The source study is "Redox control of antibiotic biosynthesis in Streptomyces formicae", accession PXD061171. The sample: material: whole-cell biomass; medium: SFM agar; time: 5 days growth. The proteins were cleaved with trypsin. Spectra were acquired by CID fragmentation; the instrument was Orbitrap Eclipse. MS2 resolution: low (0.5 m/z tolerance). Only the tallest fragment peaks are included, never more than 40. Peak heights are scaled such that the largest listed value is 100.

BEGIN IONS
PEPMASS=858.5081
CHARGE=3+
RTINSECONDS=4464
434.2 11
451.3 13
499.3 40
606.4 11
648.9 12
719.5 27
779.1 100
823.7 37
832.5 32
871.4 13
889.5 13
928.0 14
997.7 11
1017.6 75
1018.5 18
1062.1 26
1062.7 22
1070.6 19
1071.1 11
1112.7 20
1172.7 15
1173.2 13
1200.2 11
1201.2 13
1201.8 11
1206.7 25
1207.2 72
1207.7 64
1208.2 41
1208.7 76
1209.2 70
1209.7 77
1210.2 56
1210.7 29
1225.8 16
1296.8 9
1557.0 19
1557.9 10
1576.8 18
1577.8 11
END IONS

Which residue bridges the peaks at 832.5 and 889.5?
Observed 57.0, residue mass 57.0, matched to glycine (G).

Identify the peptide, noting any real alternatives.
(tmtpro)-EATLLGQPYALDNK(tmtpro)K(tmtpro)
Assignment confidence: very strong, 99%
Other candidates: nothing close

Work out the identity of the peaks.
y8++: 779.1
b7: 1017.6
y3++: 499.3
b5: 832.5
b4: 719.5
y4: 1112.7
y8: 1557.0
y14++: 1070.6
b12: 1576.8
b7 isotope: 1018.5
y5: 1225.8
y11++: 928.0
b6: 889.5
y10++ or b6-H2O: 871.4
y1: 451.3
y6++: 648.9
b1: 434.2
b12 isotope: 1577.8
b3: 606.4
y3: 997.7
y8 isotope: 1557.9
y6: 1296.8

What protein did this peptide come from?
Elongation factor Ts (tsf, A0A291QGI1), residues 241 to 255.

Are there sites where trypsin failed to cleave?
1; cleavage was missed after K14.

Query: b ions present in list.
b1, b3, b4, b5, b6, b7 and b12.

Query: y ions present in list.
y1, y3, y4, y5, y6, y8, y11 and y14.